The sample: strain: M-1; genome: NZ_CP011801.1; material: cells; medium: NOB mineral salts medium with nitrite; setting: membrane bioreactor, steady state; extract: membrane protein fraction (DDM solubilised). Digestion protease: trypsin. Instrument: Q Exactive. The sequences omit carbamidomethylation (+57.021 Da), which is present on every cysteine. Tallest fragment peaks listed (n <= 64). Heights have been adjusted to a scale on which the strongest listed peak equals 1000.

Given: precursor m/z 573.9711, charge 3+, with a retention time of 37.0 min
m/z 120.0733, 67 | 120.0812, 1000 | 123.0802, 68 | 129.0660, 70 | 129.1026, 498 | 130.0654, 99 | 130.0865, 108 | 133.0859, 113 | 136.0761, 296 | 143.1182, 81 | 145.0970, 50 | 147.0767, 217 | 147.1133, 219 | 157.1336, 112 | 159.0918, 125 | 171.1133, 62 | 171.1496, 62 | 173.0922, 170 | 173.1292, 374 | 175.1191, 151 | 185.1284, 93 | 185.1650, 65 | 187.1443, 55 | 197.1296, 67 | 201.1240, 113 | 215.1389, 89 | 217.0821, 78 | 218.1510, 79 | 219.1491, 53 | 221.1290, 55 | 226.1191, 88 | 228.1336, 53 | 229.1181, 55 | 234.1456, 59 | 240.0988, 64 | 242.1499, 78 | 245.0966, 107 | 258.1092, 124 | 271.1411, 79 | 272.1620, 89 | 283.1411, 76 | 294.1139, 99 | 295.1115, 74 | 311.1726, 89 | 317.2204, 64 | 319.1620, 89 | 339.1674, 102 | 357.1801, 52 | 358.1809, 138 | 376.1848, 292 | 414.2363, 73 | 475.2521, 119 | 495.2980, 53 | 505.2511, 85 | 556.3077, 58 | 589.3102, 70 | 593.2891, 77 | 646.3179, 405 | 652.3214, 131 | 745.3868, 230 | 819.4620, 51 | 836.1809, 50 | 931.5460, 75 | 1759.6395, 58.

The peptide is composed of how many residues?
18 residues.

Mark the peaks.
120.0812 (Imm-F), 129.0660 (b2+), 129.1026 (y1-H2O+), 130.0865 (y1-NH3+), 147.1133 (y1+), 242.1499 (b3+), 271.1411 (internal VGN), 272.1620 (internal TAV), 319.1620 (y3+), 376.1848 (y4+), 414.2363 (b5+), 475.2521 (y5+), 495.2980 (b6-H2O+), 646.3179 (y7+), 745.3868 (y8+)

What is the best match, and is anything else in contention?
#1 GAITAVVDTFVGNVGGDK (high, 99%)

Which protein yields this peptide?
Group 1 truncated hemoglobin (NITMOv2_1993, A0A0K2GBU2), residues 40 to 57.

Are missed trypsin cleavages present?
None.

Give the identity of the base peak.
The annotation at m/z 120.0812 is Imm-F, which stands for the immonium ion of phenylalanine.

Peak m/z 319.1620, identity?
The peak at m/z 319.1620 comes from y3+, that is, the last 3 residues (GDK), charge 1+.